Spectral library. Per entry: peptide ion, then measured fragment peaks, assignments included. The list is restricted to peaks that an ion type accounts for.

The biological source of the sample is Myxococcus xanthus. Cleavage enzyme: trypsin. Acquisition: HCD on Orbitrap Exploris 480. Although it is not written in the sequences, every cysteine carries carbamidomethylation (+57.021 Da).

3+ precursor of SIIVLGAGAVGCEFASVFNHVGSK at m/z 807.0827
257.12(0.167) <GAGA internal>,270.18(0.038) <VLG internal>,291.17(0.237) <y3>,296.20(0.088) <b3-H2O>,299.17(0.036) <LGAG internal>,314.21(1.000) <b3>,326.24(0.040) <IIV internal>,347.10(0.032) <GCE internal>
385.28(0.090) <a4>,390.23(0.098) <y4>,395.27(0.144) <b4-H2O>,413.28(0.525) <b4>,508.35(0.049) <b5-H2O>,526.36(0.072) <b5>,527.29(0.110) <y5>,641.34(0.121) <y6>
741.35(0.040) <y13++>,769.86(0.178) <y14++>,788.40(0.247) <y7>,819.39(0.144) <y15++>,854.90(0.062) <y16++>,874.91(0.031) <y17-NH3++>,883.42(0.249) <y17++>,887.47(0.105) <y8>
918.94(0.120) <y18++>,938.44(0.039) <y19-H2O++>,938.94(0.061) <y19-NH3++>,947.45(0.667) <y19++>,974.51(0.254) <y9>,995.48(0.042) <y20-NH3++>,1003.99(0.370) <y20++>,1045.54(0.245) <y10>
1053.53(0.139) <y21++>,1110.08(0.044) <y22++>,1110.58(0.069) <y22++ M+1>,1192.61(0.195) <y11>,1321.65(0.123) <y12>,1481.68(0.086) <y13>,1521.69(0.042) <y14-NH3>,1538.70(0.383) <y14>
1637.78(0.096) <y15>
Estimated confidence: confident, 99%